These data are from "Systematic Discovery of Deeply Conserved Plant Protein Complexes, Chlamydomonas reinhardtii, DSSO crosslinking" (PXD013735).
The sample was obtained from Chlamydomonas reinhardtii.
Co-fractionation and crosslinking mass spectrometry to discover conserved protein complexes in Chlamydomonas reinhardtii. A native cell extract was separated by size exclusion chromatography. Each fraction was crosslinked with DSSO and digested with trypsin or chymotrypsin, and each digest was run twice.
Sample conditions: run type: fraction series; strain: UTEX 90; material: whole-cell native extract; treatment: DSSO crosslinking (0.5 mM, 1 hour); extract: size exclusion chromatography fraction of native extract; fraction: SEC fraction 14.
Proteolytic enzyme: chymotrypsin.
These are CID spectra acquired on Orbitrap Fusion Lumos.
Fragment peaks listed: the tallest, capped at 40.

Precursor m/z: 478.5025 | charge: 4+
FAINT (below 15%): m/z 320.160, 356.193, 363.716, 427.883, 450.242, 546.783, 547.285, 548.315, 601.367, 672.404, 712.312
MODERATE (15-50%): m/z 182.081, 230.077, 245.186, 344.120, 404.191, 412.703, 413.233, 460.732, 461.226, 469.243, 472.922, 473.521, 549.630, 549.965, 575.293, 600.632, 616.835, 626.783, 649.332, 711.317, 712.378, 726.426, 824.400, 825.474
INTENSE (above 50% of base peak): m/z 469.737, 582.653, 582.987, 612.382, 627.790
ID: KYGAPPHGGAGVGLERVVM[+15.9949], probability 0.50
Fragment ions: {"649.332": "y5", "546.783": "b12++", "575.293": "b13++", "549.630": "b17+++", "582.653": "b18+++", "547.285": "b12++ M+1", "549.965": "b17+++ M+1", "582.987": "b18+++ M+1"}